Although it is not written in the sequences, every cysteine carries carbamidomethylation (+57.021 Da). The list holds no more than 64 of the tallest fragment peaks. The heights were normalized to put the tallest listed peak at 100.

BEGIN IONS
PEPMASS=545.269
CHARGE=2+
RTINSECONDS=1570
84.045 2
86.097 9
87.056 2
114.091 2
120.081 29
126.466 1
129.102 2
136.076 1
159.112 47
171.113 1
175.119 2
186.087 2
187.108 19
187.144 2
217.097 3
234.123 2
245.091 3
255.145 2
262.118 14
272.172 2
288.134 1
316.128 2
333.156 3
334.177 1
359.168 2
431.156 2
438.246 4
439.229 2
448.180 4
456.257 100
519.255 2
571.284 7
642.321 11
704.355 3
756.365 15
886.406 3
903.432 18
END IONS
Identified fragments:
175.12,y(1)
272.17,y(2)
456.26,y(4)
571.28,y(5)
642.32,y(6)
756.37,y(7)
903.43,y(8)
187.11,b(2)
334.18,b(3)
519.26,b(5)
255.15,y(2)-NH3
438.25,y(4)-H2O
439.23,y(4)-NH3
886.41,y(8)-NH3
159.11,a(2)
186.09,int NA
234.12,int FN-CO
262.12,int FN
333.16,int FNA
448.18,int FNAD
87.06,immonium N
120.08,immonium F
Best hit: SVFNADPSPR [firm, 99%]
Modifications: none
Chemical formula: C47H72N14O16
Explained intensity: 89%
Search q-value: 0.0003
Observed mass: 1088.523 Da
Residues whose order the peaks leave open: S1-V2, P7-S8

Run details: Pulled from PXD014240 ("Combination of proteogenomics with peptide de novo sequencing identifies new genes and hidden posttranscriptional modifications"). The biological source of the sample is Sordaria macrospora. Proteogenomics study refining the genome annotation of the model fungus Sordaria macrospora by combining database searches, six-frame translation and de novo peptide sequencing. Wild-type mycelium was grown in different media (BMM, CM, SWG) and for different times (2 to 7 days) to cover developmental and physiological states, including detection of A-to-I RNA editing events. Sample details: strain: R19027 (wild type); genotype: wild type; genome: PRJNA391581; material: mycelium; time: 7 days; medium: BMM liquid medium; method: trypsin digestion, pH 8. Protein cleavage by trypsin.